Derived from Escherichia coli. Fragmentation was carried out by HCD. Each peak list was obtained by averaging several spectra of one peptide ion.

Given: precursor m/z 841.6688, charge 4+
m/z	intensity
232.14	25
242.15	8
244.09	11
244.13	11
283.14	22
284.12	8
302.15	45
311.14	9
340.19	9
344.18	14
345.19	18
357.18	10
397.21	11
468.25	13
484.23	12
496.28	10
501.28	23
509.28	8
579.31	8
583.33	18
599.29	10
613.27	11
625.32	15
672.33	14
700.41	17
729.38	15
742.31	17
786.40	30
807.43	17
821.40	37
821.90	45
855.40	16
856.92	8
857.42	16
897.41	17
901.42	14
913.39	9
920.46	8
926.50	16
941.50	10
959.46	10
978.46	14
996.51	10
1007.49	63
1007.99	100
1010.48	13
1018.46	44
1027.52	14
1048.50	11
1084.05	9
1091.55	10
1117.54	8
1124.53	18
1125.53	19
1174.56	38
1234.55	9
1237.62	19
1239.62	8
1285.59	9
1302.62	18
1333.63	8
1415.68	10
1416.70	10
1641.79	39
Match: YFSALEEGINLLPGFAPELQGVYIEEHDGR, secure, 99%
Elemental formula: C154H227N37O48
Intensity explained: 64%
Bond coverage: 18 of 29
Species: Escherichia coli
Ions assigned:
1007.99 y18^2+ isotope
1007.49 y18^2+
302.15 internal PGF
821.90 y14^2+ isotope
1018.46 y8
1641.79 y14
1174.56 y10
821.40 y14^2+
232.14 y2
283.14 a2
1125.53 b10 isotope
1237.62 b11
1124.53 b10
1302.62 y11
742.31 y6
897.41 b8
857.42 y15^2+ isotope
855.40 y7
1010.48 b9
468.25 internal PELQ
484.23 y4
613.27 y5
599.29 internal PGFAPE
1416.70 y12 isotope
1415.68 y12
1285.59 y11-17
311.14 b2
340.19 internal PEL
856.92 y15^2+
1117.54 y9
242.15 internal LQ